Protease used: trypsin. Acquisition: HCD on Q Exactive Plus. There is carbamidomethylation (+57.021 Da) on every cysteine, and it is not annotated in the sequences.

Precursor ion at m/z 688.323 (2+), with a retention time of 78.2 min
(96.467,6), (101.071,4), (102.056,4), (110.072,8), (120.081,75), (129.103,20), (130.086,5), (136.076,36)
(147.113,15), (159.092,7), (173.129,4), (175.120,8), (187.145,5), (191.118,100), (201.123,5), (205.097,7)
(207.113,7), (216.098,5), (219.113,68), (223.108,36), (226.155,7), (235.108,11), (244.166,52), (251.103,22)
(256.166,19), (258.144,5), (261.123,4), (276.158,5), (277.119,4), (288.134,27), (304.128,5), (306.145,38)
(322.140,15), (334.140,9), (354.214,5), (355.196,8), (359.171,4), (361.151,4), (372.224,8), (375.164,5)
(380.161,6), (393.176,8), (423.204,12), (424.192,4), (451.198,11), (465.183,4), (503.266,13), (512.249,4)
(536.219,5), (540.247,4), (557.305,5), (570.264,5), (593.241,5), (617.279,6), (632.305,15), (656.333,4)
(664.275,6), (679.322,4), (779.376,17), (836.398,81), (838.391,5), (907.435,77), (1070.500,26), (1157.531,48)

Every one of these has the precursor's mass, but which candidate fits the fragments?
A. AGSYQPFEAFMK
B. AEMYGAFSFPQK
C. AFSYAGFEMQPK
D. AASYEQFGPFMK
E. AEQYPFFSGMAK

Candidate C. Matching the b and y ions to the spectrum gives 2 for A, 2 for B, 13 for C, 3 for D and 1 for E.

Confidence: 99%
Identified fragments: y1 +K 147.113, y2 +P 244.166, y3 +Q 372.224, y4 +M 503.266, y5 +E 632.305, y6 +F 779.376, y7 +G 836.398, y8 +A 907.435, y9 +Y 1070.500, y10 +S 1157.531, b2 +AF 219.113, b3 +S 306.145, b5 +YA 540.247, y1-H2O 129.103, y1-NH3 130.086, y2-H2O 226.155, y3-H2O 354.214, y3-NH3 355.196, y10-H2O 2+ 570.264, b3-H2O 288.134, b4-H2O 451.198, a2 191.118, a5 512.249, precursor-H2O 2+ 679.322, int. GF 205.097, int. FS-CO 207.113, int. SY-CO 223.108, int. FS 235.108, int. SY 251.103, int. FE 277.119, int. SYA-H2O 304.128, int. SYA 322.140, int. GFE 334.140, int. GFEM 465.183, int. FEMQ 536.219, Q immonium 101.071, E immonium 102.056, F immonium 120.081, Y immonium 136.076